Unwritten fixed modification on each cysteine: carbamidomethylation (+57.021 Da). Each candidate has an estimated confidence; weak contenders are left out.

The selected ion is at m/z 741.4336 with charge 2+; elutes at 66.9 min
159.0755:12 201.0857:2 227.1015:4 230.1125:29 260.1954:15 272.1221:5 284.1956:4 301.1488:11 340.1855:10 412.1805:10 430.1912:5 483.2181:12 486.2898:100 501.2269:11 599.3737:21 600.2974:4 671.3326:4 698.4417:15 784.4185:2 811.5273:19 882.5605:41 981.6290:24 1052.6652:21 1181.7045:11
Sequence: TGAAQ(deam)AVALVIPELK, weak / TGAAQ(deam)AVALVLPELK, weak
Precursor neutral mass: 1480.853 Da
Annotation for the leading candidate: {"260.1954": "y2", "486.2898": "y4", "599.3737": "y5", "698.4417": "y6", "811.5273": "y7", "882.5605": "y8", "981.6290": "y9", "1052.6652": "y10", "1181.7045": "y11", "159.0755": "b2", "230.1125": "b3", "301.1488": "b4", "430.1912": "b5", "501.2269": "b6", "600.2974": "b7", "671.3326": "b8", "784.4185": "b9", "412.1805": "b5-H2O", "483.2181": "b6-H2O", "201.0857": "internal AQ(deam)", "227.1015": "internal PE", "272.1221": "internal AAQ(deam)", "284.1956": "internal VAL", "340.1855": "internal IPE"}

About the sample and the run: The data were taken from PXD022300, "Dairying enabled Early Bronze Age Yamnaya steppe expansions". The sample: organism: Homo sapiens; material: dental calculus (ancient). The proteins had been digested by trypsin. Mass spectrometer used: Q Exactive HF.